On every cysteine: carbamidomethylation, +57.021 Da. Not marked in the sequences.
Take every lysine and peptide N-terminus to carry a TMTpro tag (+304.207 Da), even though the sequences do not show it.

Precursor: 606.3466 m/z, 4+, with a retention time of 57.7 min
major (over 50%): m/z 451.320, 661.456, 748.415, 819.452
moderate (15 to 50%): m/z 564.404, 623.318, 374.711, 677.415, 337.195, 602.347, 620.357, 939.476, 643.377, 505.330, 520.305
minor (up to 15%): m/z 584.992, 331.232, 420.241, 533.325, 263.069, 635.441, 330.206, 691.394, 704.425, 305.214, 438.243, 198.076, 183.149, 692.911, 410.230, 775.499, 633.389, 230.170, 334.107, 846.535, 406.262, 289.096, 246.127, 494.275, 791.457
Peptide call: DLSAGAVSAVQCIANPIK, 0.99
Formula: C93[13C]14H182N24[15N]4O32S | Calculated mass: 2421.3547 Da | Precursor mass error: +1.1 ppm | Protein match: Isoaspartyl peptidase/L-asparaginase (ASRGL1, Q7L266) | Measured neutral mass: 2421.357 Da
Fragment annotation: 289.096 -> int QC, 305.214 -> tag ion, 331.232 -> y(3) 2+, 420.241 -> b(1), 451.320 -> y(1), 505.330 -> a(2), 533.325 -> b(2), 564.404 -> y(2), 602.347 -> b(3)-H2O, 620.357 -> b(3), 661.456 -> y(3), 691.394 -> b(4), 748.415 -> b(5), 775.499 -> y(4), 791.457 -> a(6), 819.452 -> b(6), 846.535 -> y(5)

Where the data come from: The sample originates from Homo sapiens. Experimental condition: material: Merkel cell carcinoma cells. The digestion used trypsin. These are HCD spectra acquired on Orbitrap Eclipse.